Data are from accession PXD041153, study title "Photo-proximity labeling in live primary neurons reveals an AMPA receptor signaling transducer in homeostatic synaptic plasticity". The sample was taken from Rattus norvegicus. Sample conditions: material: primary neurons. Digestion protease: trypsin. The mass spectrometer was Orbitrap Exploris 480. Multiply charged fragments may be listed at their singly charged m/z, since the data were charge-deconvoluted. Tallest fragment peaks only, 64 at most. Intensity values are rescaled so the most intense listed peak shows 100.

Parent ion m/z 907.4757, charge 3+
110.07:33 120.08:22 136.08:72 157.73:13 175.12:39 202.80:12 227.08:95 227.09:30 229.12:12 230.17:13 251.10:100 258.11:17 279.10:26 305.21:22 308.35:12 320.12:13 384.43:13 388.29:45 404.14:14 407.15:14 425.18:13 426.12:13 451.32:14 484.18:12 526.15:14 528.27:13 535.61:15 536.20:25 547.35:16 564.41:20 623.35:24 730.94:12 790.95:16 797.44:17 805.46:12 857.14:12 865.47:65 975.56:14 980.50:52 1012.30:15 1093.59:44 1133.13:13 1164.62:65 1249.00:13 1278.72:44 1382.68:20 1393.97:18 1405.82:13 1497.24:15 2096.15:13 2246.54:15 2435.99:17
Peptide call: DYQELM[Oxidation]NTK[TMTpro]LALDLEIATYR
Posterior probability: 90%
PTMs: oxidation on M6 and a TMTpro tag on K9 | Monoisotopic mass: 2719.4063 Da | Matched intensity: 44% | Protein match: Keratin, type II cytoskeletal 1 (KRT1, P04264) | Location: 464-483 | Observed mass: 2719.405 Da
Assignments: 175.12 = y_1, 623.35 = y_5, 865.47 = y_7, 980.50 = y_8, 1093.59 = y_9, 1164.62 = y_10, 279.10 = b_2, 407.15 = b_3, 536.20 = b_4, 251.10 = a_2, 229.12 = internal-LD, 258.11 = internal-QE, 136.08 = immonium Y, 305.21 = intact tag